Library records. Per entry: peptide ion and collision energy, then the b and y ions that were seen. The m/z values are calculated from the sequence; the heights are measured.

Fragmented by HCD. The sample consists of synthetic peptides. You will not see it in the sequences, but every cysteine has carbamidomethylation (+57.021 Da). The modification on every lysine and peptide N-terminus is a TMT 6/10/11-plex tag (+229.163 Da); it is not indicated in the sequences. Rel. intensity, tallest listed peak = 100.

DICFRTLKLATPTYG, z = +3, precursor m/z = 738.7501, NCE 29
437.20 = 100 y4
239.10 = 73 y2
889.52 = 67 b11++
345.20 = 47 b1
935.53 = 40 y14++
988.57 = 40 b13++
839.00 = 33 b10++
725.43 = 27 y11++
461.24 = 20 b5++
538.25 = 20 y5
803.48 = 20 b9++
340.15 = 13 y3
746.94 = 13 b8++
458.28 = 7 b2
618.31 = 7 b3
878.98 = 7 y13++

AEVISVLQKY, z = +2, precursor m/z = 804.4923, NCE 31
713.96 = 100 b9++
966.58 = 61 y6
642.40 = 48 b4
430.25 = 47 b2
1079.67 = 47 y7
529.32 = 46 b3
941.59 = 37 b7
539.34 = 35 y2
729.43 = 31 b5
780.48 = 30 y4
1178.73 = 30 y8
667.40 = 29 y3
1069.65 = 25 b8
1307.78 = 23 y9
828.50 = 21 b6
301.21 = 19 b1
879.55 = 19 y5

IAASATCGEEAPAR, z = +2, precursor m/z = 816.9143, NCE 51
175.12 = 100 y1
343.25 = 92 b1
414.29 = 62 b2
572.36 = 52 b4
485.33 = 49 b3
414.25 = 30 y4
343.21 = 29 y3
643.40 = 22 b5
543.29 = 10 y5
744.45 = 7 b6
246.16 = 6 y2
729.35 = 3 y7
889.38 = 2 y8
904.48 = 2 b7
961.50 = 2 b8

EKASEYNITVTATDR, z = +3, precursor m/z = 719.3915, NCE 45
175.12 = 100 y1
640.85 = 78 b7++
502.29 = 69 b5++
583.83 = 33 b6++
763.39 = 26 y7
359.21 = 22 b1
437.77 = 21 b4++
563.28 = 21 y5
662.35 = 16 y6
462.23 = 12 y4
1003.58 = 12 b5
394.26 = 11 b3++
358.74 = 10 b2++
1280.69 = 9 b7
290.15 = 8 y2
391.19 = 8 y3
697.39 = 8 b8++
876.48 = 8 y8
716.47 = 7 b2
990.52 = 7 y9
787.51 = 6 b3
1153.58 = 6 y10
874.54 = 5 b4
991.53 = 5 b14++
1166.65 = 4 b6
747.91 = 2 b9++
1369.66 = 2 y12
1440.70 = 2 y13

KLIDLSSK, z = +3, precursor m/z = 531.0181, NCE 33
464.82 = 100 b4++
663.42 = 31 y4
407.30 = 24 b3++
778.45 = 19 y5
350.76 = 18 b2++
550.34 = 16 y3
463.31 = 11 y2
521.36 = 11 b5++
564.87 = 10 b6++
294.22 = 9 b1++
376.28 = 8 y1
608.39 = 7 b7++
891.53 = 3 y6
928.62 = 3 b4
1004.62 = 2 y7

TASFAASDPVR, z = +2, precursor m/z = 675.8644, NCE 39
371.24 = 100 y3
175.12 = 23 y1
980.49 = 22 b8
331.22 = 9 b1
707.39 = 9 b5
489.29 = 8 b3
636.36 = 8 b4
402.26 = 7 b2
778.43 = 5 b6
865.46 = 2 b7
949.47 = 2 y9
1020.51 = 2 y10
715.37 = 1 y7
862.44 = 1 y8

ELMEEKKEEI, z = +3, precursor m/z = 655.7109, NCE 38
359.21 = 100 b1
803.96 = 81 y9++
747.42 = 76 y8++
603.34 = 59 b3
617.38 = 59 y6++
552.86 = 45 y5++
472.30 = 44 b2
732.38 = 40 b4
861.42 = 26 b5
609.84 = 24 b6++
681.90 = 24 y7++

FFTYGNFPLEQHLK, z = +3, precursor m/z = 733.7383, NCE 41
376.28 = 100 y1
489.36 = 96 y2
959.48 = 88 b6
625.35 = 59 b3
845.44 = 52 b5
626.42 = 38 y3
524.31 = 36 b2
377.24 = 32 b1
788.42 = 27 b4
1106.55 = 24 b7
313.71 = 17 y3++
754.48 = 11 y4
883.52 = 11 y5
1093.66 = 10 y7
547.33 = 6 y7++
996.60 = 6 y6
442.26 = 2 y5++
498.81 = 2 y6++
1316.69 = 2 b9
1445.73 = 2 b10